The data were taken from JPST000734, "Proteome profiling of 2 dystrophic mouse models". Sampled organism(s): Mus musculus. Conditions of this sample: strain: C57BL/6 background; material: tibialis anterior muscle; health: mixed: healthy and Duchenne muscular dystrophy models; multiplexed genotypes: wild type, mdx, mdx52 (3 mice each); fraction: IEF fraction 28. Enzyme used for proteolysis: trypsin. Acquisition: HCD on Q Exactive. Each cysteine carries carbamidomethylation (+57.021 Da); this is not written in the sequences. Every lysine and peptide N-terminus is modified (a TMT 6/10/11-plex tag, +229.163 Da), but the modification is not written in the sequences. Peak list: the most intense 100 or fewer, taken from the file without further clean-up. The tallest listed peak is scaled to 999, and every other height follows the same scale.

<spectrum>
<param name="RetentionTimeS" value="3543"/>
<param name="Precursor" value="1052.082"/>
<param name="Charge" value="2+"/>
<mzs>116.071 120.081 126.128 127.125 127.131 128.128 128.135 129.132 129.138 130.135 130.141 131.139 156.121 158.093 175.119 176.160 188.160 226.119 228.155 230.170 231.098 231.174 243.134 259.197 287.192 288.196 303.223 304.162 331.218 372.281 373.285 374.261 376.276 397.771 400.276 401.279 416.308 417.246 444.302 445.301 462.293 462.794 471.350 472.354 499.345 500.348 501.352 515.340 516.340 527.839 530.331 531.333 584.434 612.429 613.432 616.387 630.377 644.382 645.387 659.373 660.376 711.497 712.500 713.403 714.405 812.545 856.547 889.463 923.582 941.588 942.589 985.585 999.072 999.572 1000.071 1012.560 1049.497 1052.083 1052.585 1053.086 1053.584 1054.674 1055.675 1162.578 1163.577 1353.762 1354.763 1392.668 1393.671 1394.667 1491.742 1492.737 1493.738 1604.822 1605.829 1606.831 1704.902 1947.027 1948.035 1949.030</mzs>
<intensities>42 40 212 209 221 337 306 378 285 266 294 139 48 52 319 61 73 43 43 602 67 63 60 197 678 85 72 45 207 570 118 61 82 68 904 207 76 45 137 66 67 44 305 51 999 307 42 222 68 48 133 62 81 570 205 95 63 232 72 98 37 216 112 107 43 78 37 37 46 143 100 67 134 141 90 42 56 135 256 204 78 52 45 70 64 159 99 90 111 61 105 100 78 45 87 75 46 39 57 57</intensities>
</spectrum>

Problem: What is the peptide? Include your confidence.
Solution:
#1 GLVIVTELCTEELLER (firm, 99%)

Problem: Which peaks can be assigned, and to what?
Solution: 499.345 (b3), 400.276 (b2), 287.192 (b1), 230.170 (intact tag), 372.281 (a2), 612.429 (b4), 129.132 (reporter ion), 128.128 (reporter ion), 175.119 (y1), 500.348 (b3 13C), 128.135 (reporter ion), 471.350 (a3), 130.141 (reporter ion), 129.138 (reporter ion), 130.135 (reporter ion), 1052.585 (precursor++ 13C), 127.131 (reporter ion), 711.497 (b5), 126.128 (reporter ion), 127.125 (reporter ion), 401.279 (b2 13C), 613.432 (b4 13C), 1053.086 (precursor++ 13C2), 259.197 (a1), 941.588 (b7), 131.139 (reporter ion), 1052.083 (precursor++), 530.331 (y4), 373.285 (a2 13C), 712.500 (b5 13C), 1393.671 (y11 13C), 1491.742 (y12), 1492.737 (y12 13C), 942.589 (b7 13C), 659.373 (y5), 1392.668 (y11), 1605.829 (y13 13C), 288.196 (b1 13C), 584.434 (a4), 812.545 (b6), 1493.738 (y12 13C2), 1053.584 (precursor++ 13C3), 1606.831 (y13 13C2), 1162.578 (y9), 231.098 (internal-TE), 1163.577 (y9 13C), 231.174 (intact tag 13C), 531.333 (y4 13C), 1394.667 (y11 13C2), 243.134 (internal-EL), 1049.497 (y8), 1054.674 (b8), 158.093 (y1-NH3), 472.354 (a3 13C), 923.582 (b7-H2O), 1055.675 (b8 13C), 304.162 (y2), 1604.822 (y13), 417.246 (y3), 501.352 (b3 13C2), 660.376 (y5 13C), 889.463 (y7)

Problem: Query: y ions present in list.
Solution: y1, y2, y3, y4, y5, y7, y8, y9, y11, y12 and y13.

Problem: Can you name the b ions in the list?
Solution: b1, b2, b3, b4, b5, b6, b7 and b8.

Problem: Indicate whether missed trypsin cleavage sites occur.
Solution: There are none.

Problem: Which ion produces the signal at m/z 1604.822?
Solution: That's y13 at m/z 1604.822, in other words the last 13 residues (IVTELCTEELLER), charge 1+.